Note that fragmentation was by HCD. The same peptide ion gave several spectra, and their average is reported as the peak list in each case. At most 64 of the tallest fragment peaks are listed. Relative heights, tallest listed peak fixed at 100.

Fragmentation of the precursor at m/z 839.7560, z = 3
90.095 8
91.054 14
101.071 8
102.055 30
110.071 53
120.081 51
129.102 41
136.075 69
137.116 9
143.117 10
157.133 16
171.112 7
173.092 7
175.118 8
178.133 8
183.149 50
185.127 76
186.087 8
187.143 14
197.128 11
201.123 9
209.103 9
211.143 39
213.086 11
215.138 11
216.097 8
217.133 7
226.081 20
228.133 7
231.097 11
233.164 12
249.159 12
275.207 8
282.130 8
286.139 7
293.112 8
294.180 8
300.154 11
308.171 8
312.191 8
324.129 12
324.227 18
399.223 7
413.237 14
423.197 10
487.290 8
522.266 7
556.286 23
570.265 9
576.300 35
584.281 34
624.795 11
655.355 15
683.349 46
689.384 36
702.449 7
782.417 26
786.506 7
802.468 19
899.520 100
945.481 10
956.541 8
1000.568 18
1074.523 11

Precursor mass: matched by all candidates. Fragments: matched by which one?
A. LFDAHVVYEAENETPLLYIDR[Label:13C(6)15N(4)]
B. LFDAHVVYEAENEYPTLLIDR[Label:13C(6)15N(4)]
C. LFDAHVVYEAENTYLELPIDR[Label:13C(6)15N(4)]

The answer is LFDAHVVYEAENETPLLYIDR[Label:13C(6)15N(4)], option A. Matched b and y ions stand at 13 for A, 9 for B and 9 for C.

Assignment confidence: 0.99
Peak annotations: y1 185.127; y2 300.154; y3 413.237; y4 576.300; y5 689.384; y6 802.468; y7 899.520; y8 1000.568; b5 584.281; b6 683.349; b7 782.417; b8 945.481; b9 1074.523; a2 233.164; a5 556.286; a6 655.355; int(PL-CO) 183.149; int(AH) 209.103; int(PL) 211.143; int(ET-H2O) 213.086; int(ET) 231.097; int(YE) 293.112; int(TPL-H2O) 294.180; int(AHV) 308.171; int(TPL) 312.191; int(DAH) 324.129; int(PLL) 324.227; int(DAHV) 423.197; int(PLLY) 487.290; immonium E 102.055; immonium H 110.071; immonium F 120.081; immonium Y 136.075